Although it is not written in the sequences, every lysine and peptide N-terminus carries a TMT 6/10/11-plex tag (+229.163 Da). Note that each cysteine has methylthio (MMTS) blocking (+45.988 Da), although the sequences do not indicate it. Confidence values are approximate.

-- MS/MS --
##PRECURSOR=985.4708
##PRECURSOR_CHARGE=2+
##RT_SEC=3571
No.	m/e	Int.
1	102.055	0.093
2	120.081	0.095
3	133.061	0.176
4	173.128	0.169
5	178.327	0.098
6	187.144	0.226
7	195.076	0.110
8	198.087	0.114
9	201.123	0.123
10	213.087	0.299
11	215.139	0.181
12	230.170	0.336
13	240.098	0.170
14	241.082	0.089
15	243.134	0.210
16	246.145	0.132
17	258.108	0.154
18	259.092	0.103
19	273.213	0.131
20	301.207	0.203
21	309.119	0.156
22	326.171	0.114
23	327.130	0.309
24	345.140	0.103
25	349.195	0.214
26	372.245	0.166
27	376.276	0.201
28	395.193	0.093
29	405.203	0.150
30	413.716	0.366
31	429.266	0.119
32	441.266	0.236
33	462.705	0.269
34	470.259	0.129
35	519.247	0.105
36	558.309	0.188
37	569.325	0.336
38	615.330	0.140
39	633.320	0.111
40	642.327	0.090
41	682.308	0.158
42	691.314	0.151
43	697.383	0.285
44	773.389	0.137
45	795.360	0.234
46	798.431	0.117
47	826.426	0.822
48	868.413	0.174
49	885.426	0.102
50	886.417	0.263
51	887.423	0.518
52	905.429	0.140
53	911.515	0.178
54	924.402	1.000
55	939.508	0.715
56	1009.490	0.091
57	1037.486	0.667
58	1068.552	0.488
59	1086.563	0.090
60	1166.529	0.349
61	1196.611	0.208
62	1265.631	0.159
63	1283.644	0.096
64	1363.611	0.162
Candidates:
1. AAS[Phospho]QQEIEQSIETLN, probability 0.99
Calculated monoisotopic mass: 1968.9244 Da
Precursor mass error: +1.3 ppm
Explained intensity: 61%
Source protein: Tensin-1 (Tns1, E9Q0S6)
Species: Mus musculus
Measured neutral mass: 1968.927 Da
Peptide ends: one end was not made by the enzyme
Matched peaks: 102.055 is imm(E), 133.061 is y1+, 173.128 is int SI-CO, 187.144 is int TL-CO, 201.123 is int SI, 215.139 is int TL, 230.170 is tag ion, 240.098 is int QE-H2O, 243.134 is int EI, 246.145 is y2+, 258.108 is int QE, 273.213 is a1+, 301.207 is b1+, 327.130 is int EQS-H2O, 345.140 is int EQS, 372.245 is b2+, 441.266 is b3-H3PO4+, 569.325 is b4-H3PO4+, 697.383 is b5-H3PO4+, 795.360 is b5+, 826.426 is b6-H3PO4+, 924.402 is b6+, 939.508 is b7-H3PO4+, 1009.490 is a7+, 1037.486 is b7+, 1068.552 is b8-H3PO4+, 1166.529 is b8+, 1196.611 is b9-H3PO4+, 1283.644 is b10-H3PO4+, 1363.611 is b10-H2O+

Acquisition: Source organism: Mus musculus. Experimental condition: strain: C57BL/6J; material: quadriceps muscle; extract: TiO2 phosphopeptide enrichment (acetyl-lysine flow-through); sex: male; mixed groups: young, aged, aged + Corylin, pooled reference. Digestion protease: trypsin. Spectra were acquired on Orbitrap Fusion Lumos.